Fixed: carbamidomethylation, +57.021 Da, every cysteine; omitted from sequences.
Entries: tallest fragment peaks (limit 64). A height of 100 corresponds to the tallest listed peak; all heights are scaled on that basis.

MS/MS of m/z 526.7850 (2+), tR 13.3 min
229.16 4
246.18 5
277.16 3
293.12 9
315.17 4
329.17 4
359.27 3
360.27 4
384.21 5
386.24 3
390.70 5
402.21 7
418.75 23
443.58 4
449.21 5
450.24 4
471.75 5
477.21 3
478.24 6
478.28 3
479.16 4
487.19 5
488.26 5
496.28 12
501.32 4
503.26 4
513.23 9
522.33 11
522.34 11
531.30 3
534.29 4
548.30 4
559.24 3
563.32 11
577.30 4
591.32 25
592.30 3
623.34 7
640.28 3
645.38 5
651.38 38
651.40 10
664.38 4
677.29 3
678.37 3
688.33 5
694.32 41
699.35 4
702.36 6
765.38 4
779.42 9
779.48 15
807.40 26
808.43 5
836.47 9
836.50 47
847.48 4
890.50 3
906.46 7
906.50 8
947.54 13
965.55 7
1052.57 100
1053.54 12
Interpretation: SEGKEYIVK
Estimated confidence: very strong, 99%
PTMs: none
Mass error: +0.4 ppm
Intensity explained: 57%
Backbone bonds with an ion: 8 of 8
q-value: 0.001
Precursor neutral mass: 1051.555 Da
Assigned peaks: 246.18 y2; 315.17 EGK internal; 359.27 y3; 402.21 b4; 418.75 y7^2+; 513.23 b5-18; 522.33 y4; 651.38 y5; 677.29 b6-17; 694.32 b6; 779.48 y6; 807.40 b7; 836.50 y7; 906.46 b8; 947.54 y8-18; 965.55 y8; 1052.57 parent

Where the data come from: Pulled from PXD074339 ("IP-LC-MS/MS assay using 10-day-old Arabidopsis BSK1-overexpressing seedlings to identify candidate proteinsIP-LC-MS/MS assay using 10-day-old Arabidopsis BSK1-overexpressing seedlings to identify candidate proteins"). The sample was obtained from Arabidopsis thaliana. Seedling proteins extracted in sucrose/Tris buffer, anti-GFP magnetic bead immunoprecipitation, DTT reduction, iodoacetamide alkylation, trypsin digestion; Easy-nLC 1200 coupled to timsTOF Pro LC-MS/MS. The sample: material: seedlings; time: 10 days; extract: anti-GFP immunoprecipitation. Protein digestion was performed with trypsin. Acquisition details: instrument timsTOF Pro, fragmentation CID.